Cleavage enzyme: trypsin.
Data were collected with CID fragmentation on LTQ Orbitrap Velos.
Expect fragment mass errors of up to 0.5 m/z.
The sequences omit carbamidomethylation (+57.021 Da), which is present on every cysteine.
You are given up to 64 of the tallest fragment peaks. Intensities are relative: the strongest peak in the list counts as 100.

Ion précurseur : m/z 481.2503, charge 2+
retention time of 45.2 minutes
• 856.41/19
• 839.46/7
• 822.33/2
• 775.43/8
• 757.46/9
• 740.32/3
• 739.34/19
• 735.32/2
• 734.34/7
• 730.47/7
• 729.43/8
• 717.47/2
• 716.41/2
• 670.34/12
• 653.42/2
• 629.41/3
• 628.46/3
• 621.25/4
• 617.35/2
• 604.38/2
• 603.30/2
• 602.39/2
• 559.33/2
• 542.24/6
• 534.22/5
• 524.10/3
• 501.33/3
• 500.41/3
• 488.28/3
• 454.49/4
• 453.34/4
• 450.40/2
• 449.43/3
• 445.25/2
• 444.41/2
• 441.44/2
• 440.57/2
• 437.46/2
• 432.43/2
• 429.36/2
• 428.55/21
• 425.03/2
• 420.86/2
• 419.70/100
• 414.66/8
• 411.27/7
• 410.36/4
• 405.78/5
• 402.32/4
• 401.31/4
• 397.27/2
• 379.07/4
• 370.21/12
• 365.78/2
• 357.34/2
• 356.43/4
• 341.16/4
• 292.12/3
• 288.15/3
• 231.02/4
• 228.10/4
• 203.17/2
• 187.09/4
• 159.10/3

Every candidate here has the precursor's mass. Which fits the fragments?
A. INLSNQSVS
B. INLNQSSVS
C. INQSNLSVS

A, that is, INLSNQSVS. Counting the matched b and y ions gives 11 for A, 9 for B and 7 for C.

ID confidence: almost certain
Matched peaks:
292.12  y3
534.22  y5
621.25  y6
734.34  y7
228.10  b2
341.16  b3
542.24  b5
670.34  b6
757.46  b7
856.41  b8
187.09  y2-H2O
603.30  y6-H2O
411.27  b4-NH3
739.34  b7-H2O
839.46  b8-NH3
729.43  a7
735.32  y7 isotope